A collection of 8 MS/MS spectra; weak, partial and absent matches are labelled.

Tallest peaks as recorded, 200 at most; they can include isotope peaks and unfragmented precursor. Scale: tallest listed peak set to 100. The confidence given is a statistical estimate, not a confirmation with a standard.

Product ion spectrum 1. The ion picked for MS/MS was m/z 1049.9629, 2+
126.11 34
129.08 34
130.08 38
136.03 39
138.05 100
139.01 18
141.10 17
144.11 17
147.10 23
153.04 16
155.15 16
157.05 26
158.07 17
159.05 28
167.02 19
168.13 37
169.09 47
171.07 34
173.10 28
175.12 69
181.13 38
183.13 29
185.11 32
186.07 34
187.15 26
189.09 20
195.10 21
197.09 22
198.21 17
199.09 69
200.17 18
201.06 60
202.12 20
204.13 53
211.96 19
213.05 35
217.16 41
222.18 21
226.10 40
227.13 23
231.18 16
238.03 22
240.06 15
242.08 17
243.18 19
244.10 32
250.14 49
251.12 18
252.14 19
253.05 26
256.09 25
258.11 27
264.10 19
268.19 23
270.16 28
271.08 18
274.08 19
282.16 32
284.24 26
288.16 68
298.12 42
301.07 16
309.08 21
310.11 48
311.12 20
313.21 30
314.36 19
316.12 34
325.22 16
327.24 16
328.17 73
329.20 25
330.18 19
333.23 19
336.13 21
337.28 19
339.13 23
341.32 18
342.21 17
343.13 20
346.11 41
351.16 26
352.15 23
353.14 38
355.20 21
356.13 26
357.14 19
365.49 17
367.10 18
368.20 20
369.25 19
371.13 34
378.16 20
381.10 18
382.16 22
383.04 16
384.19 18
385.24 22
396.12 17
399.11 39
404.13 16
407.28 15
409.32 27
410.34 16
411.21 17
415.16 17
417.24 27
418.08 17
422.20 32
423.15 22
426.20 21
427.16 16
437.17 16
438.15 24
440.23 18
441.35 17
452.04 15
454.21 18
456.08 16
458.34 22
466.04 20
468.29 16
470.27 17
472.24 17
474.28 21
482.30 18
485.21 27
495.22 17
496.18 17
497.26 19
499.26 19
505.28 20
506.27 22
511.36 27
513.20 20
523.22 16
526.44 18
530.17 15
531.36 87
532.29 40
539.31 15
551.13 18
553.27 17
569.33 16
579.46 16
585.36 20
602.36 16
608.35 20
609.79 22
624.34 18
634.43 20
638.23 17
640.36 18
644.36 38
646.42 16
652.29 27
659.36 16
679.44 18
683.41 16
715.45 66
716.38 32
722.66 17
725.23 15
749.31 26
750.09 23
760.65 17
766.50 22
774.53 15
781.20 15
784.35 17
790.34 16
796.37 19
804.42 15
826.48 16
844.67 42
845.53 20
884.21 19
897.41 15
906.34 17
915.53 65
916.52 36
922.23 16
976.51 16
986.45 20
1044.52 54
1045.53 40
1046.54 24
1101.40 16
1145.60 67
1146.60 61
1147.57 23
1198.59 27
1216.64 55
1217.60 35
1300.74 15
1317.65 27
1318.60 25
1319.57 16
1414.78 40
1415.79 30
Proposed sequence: ESEAST[Phospho]PTATEAEALGGELR, probability 0.85; alternatively ESEAS[Phospho]TPTATEAEALGGELR, probability 0.10
Molecular formula: C82H136N23O39P
Cleavages seen: 14 of 19
From protein: FERM domain-containing protein 5 (Frmd5, Q6P5H6)
Taxon: Mus musculus
Fragment matches for the leading candidate: y1 (175.12); a2 (189.09); b2-18 (199.09); b2 (217.16); y2 (288.16); b3-18 (328.17); b3 (346.11); y3 or b4 (417.24); y4 (474.28); y5 (531.36); y5 13C (532.29); y6 (644.36); y7 (715.45); y7 13C (716.38); y8-18 (826.48); y9 (915.53); y9 13C (916.52); y10 (1044.52); y10 13C (1045.53); y11 (1145.60); y11 13C (1146.60); y12 (1216.64); y12 13C (1217.60); y13 (1317.65); y13 13C (1318.60); y14 (1414.78); y14 13C (1415.79)

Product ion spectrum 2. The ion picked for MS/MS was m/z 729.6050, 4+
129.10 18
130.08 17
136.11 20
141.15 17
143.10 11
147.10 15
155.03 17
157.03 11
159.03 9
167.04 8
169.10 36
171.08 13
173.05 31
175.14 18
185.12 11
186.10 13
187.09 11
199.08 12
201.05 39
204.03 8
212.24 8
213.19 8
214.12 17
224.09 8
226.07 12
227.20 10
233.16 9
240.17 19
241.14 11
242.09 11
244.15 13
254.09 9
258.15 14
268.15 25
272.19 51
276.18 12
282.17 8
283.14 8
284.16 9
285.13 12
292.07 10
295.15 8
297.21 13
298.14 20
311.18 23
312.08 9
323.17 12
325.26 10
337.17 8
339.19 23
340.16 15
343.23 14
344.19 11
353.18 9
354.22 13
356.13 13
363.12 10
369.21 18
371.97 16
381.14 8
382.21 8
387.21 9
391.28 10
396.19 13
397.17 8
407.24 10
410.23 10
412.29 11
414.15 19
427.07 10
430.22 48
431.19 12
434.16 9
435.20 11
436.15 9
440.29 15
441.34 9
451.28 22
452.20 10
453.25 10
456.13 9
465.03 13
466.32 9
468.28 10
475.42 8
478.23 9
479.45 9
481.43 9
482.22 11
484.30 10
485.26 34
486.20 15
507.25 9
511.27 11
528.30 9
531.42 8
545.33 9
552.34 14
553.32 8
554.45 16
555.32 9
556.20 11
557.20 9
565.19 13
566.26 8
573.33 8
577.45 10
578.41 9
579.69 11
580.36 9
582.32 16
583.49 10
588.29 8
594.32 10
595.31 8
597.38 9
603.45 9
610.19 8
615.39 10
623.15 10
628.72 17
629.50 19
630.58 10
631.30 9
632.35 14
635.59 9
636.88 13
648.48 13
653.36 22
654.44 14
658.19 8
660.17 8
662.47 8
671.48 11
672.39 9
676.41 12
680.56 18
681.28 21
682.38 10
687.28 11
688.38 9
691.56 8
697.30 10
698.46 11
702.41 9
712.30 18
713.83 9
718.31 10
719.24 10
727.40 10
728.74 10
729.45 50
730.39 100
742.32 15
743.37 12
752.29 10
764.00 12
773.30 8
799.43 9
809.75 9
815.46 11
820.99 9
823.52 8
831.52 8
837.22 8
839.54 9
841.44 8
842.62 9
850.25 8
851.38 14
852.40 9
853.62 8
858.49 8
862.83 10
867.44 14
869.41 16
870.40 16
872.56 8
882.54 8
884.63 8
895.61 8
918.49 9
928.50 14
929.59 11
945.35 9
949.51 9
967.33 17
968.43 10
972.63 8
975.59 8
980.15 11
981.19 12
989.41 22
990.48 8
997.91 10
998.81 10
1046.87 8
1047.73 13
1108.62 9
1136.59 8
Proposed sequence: AEAAAAPAVAPGPAQPGHVSPTPATTS[Phospho]PGEK, probability 0.80; alternatively AEAAAAPAVAPGPAQPGHVSPTPATT[Phospho]SPGEK, probability 0.15
From protein: Numb-like protein (Numbl, O08919)
Taxon: Mus musculus
Fragment matches for the leading candidate: y1-18 (129.10); y1 (147.10); a2 (173.05); b2 (201.05); a3 (244.15); b3-18 (254.09); b3 (272.19); y2 (276.18); b4 (343.23); b5-18 (396.19); b5 (414.15); y4 (430.22); y4 13C (431.19); b6 (485.26); b6 13C (486.20); b7 (582.32); b8 (653.36); y9-98 (869.41); y8 (870.40); y9 (967.33); y9 13C (968.43)

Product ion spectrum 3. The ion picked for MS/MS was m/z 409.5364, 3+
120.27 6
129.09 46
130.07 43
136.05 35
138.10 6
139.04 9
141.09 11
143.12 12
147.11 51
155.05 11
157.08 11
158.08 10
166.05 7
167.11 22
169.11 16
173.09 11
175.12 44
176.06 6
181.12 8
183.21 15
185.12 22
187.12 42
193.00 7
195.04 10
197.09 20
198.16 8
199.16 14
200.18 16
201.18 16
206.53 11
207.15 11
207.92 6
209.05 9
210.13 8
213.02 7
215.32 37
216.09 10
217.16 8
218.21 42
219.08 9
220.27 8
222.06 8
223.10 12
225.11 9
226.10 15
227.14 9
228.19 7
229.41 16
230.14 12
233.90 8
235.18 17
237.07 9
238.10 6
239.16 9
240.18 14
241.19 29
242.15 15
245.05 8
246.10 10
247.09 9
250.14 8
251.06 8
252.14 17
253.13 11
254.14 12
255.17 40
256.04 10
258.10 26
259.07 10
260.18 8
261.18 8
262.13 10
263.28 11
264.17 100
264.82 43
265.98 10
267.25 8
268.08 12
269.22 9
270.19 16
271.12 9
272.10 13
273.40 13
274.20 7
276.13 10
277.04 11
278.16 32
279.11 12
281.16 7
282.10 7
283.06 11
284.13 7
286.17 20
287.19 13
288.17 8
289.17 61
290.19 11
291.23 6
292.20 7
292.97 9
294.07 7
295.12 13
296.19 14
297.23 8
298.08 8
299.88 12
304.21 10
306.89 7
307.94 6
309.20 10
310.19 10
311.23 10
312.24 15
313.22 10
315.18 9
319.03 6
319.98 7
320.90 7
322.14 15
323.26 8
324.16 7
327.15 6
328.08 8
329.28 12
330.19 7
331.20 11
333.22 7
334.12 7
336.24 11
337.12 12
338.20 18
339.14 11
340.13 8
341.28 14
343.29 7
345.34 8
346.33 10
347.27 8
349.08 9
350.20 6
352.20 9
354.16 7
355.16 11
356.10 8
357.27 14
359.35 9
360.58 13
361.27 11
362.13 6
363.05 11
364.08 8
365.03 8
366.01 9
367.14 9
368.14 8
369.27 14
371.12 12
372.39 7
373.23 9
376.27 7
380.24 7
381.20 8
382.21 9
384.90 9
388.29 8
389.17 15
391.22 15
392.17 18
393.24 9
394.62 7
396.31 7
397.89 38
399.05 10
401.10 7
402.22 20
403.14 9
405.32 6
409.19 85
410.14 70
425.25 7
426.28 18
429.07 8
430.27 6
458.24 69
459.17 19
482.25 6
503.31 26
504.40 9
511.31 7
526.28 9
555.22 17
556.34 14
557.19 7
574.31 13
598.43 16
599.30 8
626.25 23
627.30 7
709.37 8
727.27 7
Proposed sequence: TRMS[Phospho]PATIAAK, probability 0.85; alternatively T[Phospho]RMSPATIAAK, probability 0.10
Molecular formula: C48H88N15O18PS
Cleavages seen: 9 of 10
From protein: Protein MTSS 2 (Mtss2, Q6P9S0)
Taxon: Mus musculus
Fragment matches for the leading candidate: y1-18 (129.09); y1 (147.11); y2 (218.21); b2 (258.10); b5-98^2+ (278.16); y3 (289.17); y7^2+ (336.24); b3 (389.17); y4 (402.22); b4-98 (458.24); b4-98 13C (459.17); y5 (503.31); y5 13C (504.40); y6 (574.31)

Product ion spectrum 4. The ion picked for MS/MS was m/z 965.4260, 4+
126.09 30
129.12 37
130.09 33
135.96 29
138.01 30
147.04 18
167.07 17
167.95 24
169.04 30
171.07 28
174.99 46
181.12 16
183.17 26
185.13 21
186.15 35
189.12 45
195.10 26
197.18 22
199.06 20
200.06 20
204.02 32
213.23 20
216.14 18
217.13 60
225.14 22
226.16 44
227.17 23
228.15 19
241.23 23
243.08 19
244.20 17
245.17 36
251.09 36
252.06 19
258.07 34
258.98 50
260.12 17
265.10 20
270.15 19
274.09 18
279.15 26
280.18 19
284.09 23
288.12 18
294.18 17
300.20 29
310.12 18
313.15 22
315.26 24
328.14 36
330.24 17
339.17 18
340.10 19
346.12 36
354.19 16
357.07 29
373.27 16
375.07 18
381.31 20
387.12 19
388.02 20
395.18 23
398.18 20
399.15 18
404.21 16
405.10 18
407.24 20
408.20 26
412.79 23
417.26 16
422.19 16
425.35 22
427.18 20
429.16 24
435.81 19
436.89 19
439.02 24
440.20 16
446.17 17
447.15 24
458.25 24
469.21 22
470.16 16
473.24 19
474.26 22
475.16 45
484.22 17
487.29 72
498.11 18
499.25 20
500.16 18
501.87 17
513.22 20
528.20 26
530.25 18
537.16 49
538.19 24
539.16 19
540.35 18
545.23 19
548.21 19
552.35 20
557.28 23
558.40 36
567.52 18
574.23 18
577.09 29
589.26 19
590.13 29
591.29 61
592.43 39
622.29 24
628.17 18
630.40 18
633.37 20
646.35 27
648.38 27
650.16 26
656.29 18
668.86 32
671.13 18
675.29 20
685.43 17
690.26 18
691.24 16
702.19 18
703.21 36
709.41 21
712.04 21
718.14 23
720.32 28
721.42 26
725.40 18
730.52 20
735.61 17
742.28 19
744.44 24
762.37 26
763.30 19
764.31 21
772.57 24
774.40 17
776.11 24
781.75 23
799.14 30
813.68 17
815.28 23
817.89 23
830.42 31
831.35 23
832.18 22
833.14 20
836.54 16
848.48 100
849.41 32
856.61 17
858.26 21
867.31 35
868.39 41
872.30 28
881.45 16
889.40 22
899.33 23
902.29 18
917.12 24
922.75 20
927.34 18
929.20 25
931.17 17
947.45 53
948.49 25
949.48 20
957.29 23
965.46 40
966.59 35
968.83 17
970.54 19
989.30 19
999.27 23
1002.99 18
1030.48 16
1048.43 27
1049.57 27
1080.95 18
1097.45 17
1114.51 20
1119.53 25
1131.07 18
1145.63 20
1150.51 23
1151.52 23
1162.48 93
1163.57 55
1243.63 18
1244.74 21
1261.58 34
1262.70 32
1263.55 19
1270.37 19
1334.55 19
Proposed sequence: unknown

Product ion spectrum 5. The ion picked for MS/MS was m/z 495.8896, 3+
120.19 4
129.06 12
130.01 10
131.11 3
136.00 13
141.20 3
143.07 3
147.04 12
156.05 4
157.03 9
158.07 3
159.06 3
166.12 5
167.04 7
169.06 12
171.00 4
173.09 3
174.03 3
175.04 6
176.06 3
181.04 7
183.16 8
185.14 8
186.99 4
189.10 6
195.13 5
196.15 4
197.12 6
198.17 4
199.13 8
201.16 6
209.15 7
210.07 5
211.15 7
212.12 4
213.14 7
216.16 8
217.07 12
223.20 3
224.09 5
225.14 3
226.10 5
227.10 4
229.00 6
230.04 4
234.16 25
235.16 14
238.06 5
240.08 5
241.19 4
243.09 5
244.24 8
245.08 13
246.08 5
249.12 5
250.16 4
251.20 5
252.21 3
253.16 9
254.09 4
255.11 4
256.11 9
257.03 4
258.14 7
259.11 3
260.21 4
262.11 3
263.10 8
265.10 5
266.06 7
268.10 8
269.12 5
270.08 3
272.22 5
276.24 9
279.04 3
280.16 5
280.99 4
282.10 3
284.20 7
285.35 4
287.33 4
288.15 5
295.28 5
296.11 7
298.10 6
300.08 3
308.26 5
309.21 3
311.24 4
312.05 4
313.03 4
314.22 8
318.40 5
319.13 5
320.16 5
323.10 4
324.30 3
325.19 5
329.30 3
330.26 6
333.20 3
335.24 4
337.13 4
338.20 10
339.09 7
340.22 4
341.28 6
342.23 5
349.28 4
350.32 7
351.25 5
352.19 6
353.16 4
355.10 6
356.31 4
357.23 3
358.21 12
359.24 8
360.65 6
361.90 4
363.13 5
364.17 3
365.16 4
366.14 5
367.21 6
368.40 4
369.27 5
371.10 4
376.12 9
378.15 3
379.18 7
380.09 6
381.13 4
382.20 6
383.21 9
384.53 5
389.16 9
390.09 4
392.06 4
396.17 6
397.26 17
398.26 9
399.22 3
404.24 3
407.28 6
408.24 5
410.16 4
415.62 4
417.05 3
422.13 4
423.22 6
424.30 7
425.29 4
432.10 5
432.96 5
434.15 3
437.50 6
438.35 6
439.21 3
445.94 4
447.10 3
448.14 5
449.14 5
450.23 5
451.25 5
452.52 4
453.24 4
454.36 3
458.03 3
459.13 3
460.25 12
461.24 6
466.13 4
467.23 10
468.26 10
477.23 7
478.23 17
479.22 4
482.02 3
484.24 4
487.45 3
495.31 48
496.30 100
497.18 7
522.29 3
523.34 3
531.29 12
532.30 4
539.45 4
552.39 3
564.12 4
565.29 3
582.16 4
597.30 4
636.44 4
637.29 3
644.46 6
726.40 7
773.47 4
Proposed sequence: DTTS[Phospho]PMELAALEK, probability 0.85
Molecular formula: C59H101N14O26PS
Cleavages seen: 7 of 12
From protein: Phosphofurin acidic cluster sorting protein 1 (Pacs1, Q8K212)
Taxon: Mus musculus
Fragment matches: y1-18 (129.06); y1 (147.04); b2 (217.07); y2 (276.24); y3 (389.16); y4 (460.25); b8^2+ (478.23); y5 (531.29); y5 13C (532.30); b5 (582.16)

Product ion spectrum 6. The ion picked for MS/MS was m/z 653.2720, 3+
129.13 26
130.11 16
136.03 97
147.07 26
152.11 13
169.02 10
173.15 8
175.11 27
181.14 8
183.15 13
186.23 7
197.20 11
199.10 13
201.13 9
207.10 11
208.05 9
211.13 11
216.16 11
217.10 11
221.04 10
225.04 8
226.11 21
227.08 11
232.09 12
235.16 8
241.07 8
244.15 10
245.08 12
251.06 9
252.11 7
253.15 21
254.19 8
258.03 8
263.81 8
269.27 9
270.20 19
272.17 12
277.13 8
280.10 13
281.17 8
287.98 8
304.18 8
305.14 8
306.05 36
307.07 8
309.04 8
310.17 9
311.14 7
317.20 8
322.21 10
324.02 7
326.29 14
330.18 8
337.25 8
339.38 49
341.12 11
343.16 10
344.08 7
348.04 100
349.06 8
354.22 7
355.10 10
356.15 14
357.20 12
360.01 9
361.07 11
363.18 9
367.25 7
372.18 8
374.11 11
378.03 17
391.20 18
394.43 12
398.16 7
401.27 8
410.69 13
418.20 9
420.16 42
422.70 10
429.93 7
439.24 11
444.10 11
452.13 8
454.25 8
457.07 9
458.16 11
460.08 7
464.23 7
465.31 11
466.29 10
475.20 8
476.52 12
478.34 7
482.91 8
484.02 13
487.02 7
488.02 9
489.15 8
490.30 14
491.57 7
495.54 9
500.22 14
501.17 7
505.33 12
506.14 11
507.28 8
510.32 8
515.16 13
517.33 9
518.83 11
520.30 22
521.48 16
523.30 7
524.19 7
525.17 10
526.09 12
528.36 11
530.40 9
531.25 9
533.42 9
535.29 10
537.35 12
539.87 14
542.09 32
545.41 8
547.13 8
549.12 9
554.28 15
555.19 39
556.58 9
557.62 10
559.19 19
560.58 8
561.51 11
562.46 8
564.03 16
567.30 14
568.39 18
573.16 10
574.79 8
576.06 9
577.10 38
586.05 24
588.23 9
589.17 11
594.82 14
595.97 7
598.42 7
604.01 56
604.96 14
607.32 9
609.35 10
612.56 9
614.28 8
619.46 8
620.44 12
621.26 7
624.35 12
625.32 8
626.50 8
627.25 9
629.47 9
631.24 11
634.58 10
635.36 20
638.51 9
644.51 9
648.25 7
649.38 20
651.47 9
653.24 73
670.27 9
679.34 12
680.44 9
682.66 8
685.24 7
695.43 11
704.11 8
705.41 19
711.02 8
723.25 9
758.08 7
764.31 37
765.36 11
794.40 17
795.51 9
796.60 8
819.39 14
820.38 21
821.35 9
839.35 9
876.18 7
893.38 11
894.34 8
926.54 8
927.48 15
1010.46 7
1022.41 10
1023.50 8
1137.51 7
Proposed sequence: LRPSTS[Phospho]VDEEDEESER, probability 0.65; alternatively LRPS[Phospho]TSVDEEDEESER, probability 0.20; alternatively LRPST[Phospho]SVDEEDEESER, probability 0.15
From protein: Histone-lysine N-methyltransferase SETD1B (Setd1b, Q8CFT2)
Taxon: Mus musculus
Fragment matches for the leading candidate: b2^2+ (136.03); y1 (175.11); b2-17 (253.15); b2 (270.20); y2 (304.18); a3 (339.38); b3 (367.25); y3 (391.20); b8-98^2+ (420.16); b4 (454.25); y4 (520.30); b9^2+ (533.42); b5-18 (537.35); b5 (555.19); b6-98 (624.35); y5 (649.38); y6 (764.31); y6 13C (765.36); y7 (893.38); y8 (1022.41); y9 (1137.51)

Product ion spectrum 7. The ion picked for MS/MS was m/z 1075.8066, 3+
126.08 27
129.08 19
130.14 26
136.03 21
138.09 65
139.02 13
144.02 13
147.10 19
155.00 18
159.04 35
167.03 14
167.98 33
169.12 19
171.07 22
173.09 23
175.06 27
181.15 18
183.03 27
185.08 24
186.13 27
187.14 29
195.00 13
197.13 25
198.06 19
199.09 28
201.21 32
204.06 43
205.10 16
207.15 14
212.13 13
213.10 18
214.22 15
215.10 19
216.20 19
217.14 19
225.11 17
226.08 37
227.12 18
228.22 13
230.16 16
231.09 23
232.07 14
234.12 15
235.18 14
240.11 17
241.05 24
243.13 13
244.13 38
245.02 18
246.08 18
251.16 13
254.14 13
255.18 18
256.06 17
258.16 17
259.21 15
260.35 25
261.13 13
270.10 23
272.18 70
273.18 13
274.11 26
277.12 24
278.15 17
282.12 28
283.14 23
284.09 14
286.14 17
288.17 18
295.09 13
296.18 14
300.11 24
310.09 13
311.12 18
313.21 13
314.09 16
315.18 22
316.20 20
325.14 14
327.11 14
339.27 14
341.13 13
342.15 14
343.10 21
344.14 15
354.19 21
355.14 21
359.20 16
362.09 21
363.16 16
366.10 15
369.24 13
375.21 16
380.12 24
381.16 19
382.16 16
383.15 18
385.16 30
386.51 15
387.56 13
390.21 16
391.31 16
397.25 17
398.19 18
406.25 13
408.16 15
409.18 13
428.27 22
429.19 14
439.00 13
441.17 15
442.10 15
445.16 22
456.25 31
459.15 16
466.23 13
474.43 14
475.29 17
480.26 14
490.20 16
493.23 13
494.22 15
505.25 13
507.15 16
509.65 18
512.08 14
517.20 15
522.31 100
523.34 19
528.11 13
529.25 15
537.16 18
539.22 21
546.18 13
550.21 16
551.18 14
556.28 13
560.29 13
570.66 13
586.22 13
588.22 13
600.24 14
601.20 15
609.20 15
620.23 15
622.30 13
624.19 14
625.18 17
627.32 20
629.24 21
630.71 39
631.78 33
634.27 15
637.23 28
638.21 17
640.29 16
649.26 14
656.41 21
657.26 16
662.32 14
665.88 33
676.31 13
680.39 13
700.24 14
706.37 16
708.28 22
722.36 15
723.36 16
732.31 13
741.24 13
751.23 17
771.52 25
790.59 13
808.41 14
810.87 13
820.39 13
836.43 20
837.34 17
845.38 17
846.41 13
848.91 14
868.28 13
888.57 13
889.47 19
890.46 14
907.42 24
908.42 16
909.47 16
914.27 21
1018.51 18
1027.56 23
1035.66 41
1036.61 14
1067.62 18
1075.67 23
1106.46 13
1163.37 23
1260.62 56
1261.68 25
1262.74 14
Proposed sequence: unassigned

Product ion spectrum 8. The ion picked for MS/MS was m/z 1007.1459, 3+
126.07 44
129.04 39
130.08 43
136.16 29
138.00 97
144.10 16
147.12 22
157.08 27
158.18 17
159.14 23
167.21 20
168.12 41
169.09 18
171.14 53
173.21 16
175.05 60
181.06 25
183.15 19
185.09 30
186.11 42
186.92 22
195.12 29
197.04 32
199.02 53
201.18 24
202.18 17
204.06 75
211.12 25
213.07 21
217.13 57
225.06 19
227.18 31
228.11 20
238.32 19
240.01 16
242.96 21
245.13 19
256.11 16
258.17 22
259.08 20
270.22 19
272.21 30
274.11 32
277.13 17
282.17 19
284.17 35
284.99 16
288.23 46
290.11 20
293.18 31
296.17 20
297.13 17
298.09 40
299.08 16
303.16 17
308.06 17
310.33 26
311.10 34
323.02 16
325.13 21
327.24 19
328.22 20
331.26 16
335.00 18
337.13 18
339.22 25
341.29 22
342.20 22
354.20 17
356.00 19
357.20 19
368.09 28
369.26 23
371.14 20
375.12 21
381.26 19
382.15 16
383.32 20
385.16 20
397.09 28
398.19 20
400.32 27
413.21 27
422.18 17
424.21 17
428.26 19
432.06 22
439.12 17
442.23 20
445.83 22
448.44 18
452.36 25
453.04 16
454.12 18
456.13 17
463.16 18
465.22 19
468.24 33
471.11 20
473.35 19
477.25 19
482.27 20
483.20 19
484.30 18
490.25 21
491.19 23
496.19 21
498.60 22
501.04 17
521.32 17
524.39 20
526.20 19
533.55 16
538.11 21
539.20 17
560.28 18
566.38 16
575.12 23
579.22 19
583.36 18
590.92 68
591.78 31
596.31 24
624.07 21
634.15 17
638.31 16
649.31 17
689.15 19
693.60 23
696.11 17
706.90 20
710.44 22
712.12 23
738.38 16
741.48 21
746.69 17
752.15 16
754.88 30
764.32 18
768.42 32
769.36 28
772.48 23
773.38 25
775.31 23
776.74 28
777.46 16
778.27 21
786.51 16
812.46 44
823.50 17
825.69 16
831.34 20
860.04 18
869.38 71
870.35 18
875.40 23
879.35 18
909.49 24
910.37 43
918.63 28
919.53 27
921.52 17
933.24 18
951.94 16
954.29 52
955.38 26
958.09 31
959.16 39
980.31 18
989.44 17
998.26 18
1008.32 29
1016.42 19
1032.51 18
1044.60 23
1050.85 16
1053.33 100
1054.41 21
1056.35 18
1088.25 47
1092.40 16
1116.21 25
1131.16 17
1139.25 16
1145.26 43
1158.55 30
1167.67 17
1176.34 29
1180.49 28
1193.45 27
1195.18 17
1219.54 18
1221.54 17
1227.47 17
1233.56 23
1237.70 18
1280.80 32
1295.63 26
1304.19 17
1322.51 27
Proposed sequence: none found

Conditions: Sample species: Mus musculus. The instrument was Orbitrap Fusion Lumos. Fragment masses are of low resolution, good to about 0.5 m/z.